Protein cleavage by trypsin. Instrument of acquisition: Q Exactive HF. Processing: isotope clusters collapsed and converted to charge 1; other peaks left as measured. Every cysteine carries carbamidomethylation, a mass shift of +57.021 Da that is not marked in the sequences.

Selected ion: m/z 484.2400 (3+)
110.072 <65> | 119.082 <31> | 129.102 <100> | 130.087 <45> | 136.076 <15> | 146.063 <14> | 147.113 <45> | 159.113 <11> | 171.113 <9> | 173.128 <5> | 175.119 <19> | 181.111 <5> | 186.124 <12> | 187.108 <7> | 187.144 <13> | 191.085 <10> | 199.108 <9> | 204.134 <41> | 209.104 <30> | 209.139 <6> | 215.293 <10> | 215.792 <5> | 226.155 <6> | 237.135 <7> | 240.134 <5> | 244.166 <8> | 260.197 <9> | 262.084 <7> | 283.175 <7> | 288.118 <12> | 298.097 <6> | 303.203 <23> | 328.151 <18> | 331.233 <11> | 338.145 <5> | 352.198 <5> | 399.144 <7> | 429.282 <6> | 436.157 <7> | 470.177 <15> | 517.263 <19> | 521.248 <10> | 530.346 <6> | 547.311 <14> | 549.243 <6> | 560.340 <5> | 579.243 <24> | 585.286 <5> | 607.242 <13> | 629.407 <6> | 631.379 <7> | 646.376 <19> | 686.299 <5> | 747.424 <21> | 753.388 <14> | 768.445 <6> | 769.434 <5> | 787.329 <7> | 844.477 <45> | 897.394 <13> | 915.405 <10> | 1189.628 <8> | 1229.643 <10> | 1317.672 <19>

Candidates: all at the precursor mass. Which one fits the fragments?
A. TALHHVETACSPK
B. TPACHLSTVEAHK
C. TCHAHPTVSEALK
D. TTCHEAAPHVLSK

C, peptide TCHAHPTVSEALK.

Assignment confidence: 0.99
Labelled peaks:
110.072 immonium H
129.102 y_1-H2O+
130.087 y_1-NH3+
147.113 y_1+
260.197 y_2+
262.084 b_2+
288.118 SEA internal
331.233 y_3+
399.144 b_3+
470.177 b_4+
547.311 y_5+
579.243 a_5+
585.286 PTVSEA internal
607.242 b_5+
646.376 y_6+
747.424 y_7+
787.329 b_7-H2O+
844.477 y_8+
1189.628 y_11+